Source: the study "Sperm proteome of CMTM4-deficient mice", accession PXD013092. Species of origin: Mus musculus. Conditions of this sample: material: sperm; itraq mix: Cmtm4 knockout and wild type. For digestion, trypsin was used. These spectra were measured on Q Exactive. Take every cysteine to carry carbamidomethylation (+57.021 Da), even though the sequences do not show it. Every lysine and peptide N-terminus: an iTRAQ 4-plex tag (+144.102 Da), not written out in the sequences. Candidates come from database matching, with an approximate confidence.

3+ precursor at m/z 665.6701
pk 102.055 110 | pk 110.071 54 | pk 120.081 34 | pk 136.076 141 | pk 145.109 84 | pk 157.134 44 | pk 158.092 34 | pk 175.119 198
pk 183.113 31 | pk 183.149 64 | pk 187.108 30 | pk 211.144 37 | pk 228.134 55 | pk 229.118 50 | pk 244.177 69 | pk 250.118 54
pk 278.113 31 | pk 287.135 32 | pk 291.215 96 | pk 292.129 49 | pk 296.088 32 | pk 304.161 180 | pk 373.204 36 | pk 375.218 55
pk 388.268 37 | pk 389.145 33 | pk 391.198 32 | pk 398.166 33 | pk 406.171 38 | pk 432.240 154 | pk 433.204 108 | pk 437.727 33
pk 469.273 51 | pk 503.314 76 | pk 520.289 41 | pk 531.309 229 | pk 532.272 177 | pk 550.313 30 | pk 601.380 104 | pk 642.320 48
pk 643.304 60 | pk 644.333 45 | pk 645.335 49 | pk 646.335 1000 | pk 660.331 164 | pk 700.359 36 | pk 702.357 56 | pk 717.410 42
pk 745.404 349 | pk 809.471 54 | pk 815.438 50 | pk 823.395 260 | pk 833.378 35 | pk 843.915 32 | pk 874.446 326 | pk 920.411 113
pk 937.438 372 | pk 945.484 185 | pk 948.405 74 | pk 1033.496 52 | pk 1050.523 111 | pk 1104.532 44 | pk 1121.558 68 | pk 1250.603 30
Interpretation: VMGVDVEALNYQVEER, probability 99%
Calculated mass: 1993.9901 Da
Error: -0.8 ppm
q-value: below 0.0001
Protein: RIB43A-like with coiled-coils protein 1 (Ribc1, Q9D0B8)
Location: 37-52
Residues whose order the peaks leave open: none
Fragment assignments: {"102.055": "E immonium", "136.076": "Y immonium", "145.109": "cleaved tag", "158.092": "y1-NH3", "175.119": "y1", "228.134": "internal LN", "229.118": "internal VE", "244.177": "b1", "250.118": "internal NY-CO", "278.113": "internal NY", "287.135": "y2-NH3", "292.129": "internal YQ", "304.161": "y2", "375.218": "b2", "391.198": "internal LNY", "406.171": "internal NYQ", "432.240": "b3", "433.204": "y3", "503.314": "a4", "531.309": "b4", "532.272": "y4", "642.320": "y5-H2O", "643.304": "y5-NH3", "646.335": "b5", "660.331": "y5", "717.410": "a6", "745.404": "b6", "823.395": "y6", "874.446": "b7", "920.411": "y7-NH3", "937.438": "y7", "945.484": "b8", "1033.496": "y8-NH3", "1050.523": "y8", "1104.532": "y9-NH3", "1121.558": "y9", "1250.603": "y10"}